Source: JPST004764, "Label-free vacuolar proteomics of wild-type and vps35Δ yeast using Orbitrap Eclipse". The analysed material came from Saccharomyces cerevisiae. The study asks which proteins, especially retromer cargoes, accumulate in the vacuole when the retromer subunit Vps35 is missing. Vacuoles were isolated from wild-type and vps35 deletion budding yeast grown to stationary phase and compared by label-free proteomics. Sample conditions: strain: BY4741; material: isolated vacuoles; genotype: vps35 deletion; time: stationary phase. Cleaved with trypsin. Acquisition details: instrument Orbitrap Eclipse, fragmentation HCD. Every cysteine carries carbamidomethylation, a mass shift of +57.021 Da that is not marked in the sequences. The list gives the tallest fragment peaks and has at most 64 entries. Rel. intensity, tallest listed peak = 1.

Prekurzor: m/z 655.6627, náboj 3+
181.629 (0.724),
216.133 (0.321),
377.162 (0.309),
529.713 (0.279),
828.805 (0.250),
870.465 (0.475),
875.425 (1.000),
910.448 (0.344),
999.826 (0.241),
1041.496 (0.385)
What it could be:
* SKPFIDHVMSFSIVDDK	fairly confident
Monoisotopic mass: 1963.9713 Da
Bond coverage: 4 of 16
Protein match: Ribosome biogenesis protein BRX1 (BRX1, Q08235)
Protein's organism: Saccharomyces cerevisiae
Residues whose order the peaks leave open: S1-K2, P3-V8, S10-V14, D15-K17
Ions assigned: 216.13 is b2; 377.16 is y3; 875.43 is y15++; 910.45 is y8; 1041.50 is y9